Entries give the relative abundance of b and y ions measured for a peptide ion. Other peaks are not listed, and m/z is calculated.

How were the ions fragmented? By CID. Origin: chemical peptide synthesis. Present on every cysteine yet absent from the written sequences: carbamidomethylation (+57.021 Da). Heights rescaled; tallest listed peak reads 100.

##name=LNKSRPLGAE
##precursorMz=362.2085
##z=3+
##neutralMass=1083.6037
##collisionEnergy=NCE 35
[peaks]
- 148.06,12% y(1)
- 219.10,1% y(2)
- 228.13,3% b(2)
- 300.18,2% b(5)^2
- 356.23,37% b(3)
- 405.25,7% b(7)^2
- 429.25,1% y(8)^2
- 433.76,12% b(8)^2
- 469.28,100% b(9)^2
- 486.26,4% y(5)

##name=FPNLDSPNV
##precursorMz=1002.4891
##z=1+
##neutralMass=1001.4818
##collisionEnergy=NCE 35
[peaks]
- 329.18,16% y(3)
- 359.17,6% b(3)
- 416.21,15% y(4)
- 472.26,17% b(4)
- 531.24,2% y(5)
- 587.28,74% b(5)
- 644.33,7% y(6)
- 674.31,100% b(6)
- 758.37,10% y(7)
- 771.37,4% b(7)
- 855.42,17% y(8)
- 885.41,41% b(8)

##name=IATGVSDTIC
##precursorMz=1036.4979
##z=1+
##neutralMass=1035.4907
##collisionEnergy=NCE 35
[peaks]
- 393.18,3% y(3)
- 442.27,6% b(5)
- 595.24,11% y(5)
- 644.33,16% b(7)
- 745.37,54% b(8)
- 751.33,8% y(7)
- 852.38,33% y(8)
- 858.46,100% b(9)
- 923.41,3% y(9)

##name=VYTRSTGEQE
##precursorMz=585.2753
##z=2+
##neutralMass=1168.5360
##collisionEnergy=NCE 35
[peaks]
- 263.14,19% b(2)
- 276.12,18% y(2)
- 304.16,4% b(5)^2
- 364.19,7% b(3)
- 383.20,2% b(7)^2
- 405.16,5% y(3)
- 447.72,1% b(8)^2
- 454.21,8% y(8)^2
- 462.18,23% y(4)
- 511.75,100% b(9)^2
- 520.29,28% b(4)
- 535.74,45% y(9)^2
- 563.23,58% y(5)
- 607.32,17% b(5)
- 650.26,22% y(6)
- 708.37,27% b(6)
- 765.39,5% b(7)
- 806.36,2% y(7)
- 894.43,74% b(8)
- 907.41,76% y(8)
- 1022.49,26% b(9)
- 1070.47,5% y(9)

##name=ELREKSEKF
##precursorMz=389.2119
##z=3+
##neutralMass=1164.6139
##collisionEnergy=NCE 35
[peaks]
- 166.09,36% y(1)
- 255.63,18% y(4)^2
- 319.68,18% y(5)^2
- 500.77,82% b(8)^2
- 510.26,100% y(4)

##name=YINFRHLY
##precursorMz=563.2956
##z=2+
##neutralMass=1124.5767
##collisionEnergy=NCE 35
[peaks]
- 182.08,100% y(1)
- 295.17,32% y(2)
- 391.20,4% b(3)
- 416.22,36% b(6)^2
- 425.22,16% y(6)^2
- 432.22,16% y(3)
- 472.76,68% b(7)^2
- 481.76,24% y(7)^2
- 538.27,8% b(4)
- 588.33,4% y(4)
- 694.37,8% b(5)
- 735.39,4% y(5)
- 831.43,24% b(6)
- 849.44,28% y(6)
- 944.51,24% b(7)

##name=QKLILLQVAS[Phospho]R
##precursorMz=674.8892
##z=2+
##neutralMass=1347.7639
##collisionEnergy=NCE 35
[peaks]
- 257.16,9% b(2)
- 298.71,13% b(5)^2
- 320.64,7% y(5)^2
- 342.12,18% y(2)
- 355.25,6% b(6)^2
- 370.24,38% b(3)
- 377.19,10% y(6)^2
- 413.15,30% y(3)
- 419.28,18% b(7)^2
- 433.73,9% y(7)^2
- 468.82,30% b(8)^2
- 483.33,79% b(4)
- 490.27,20% y(8)^2
- 504.33,18% b(9)^2
- 512.22,49% y(4)
- 546.81,22% y(9)^2
- 587.83,34% b(10)^2
- 596.41,31% b(5)
- 640.28,87% y(5)
- 709.50,14% b(6)
- 753.37,96% y(6)
- 837.56,18% b(7)
- 866.45,100% y(7)
- 936.62,19% b(8)
- 979.53,37% y(8)
- 1007.66,12% b(9)
- 1092.62,40% y(9)
- 1174.66,11% b(10)
- 1220.71,48% y(10)

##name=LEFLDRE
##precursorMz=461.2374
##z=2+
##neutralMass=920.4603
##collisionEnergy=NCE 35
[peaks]
- 148.06,1% y(1)
- 243.13,51% b(2)
- 304.16,2% y(2)
- 340.17,5% y(5)^2
- 387.71,3% b(6)^2
- 390.20,10% b(3)
- 404.70,3% y(6)^2
- 419.19,13% y(3)
- 503.29,4% b(4)
- 532.27,17% y(4)
- 679.34,100% y(5)
- 774.41,4% b(6)
- 808.38,3% y(6)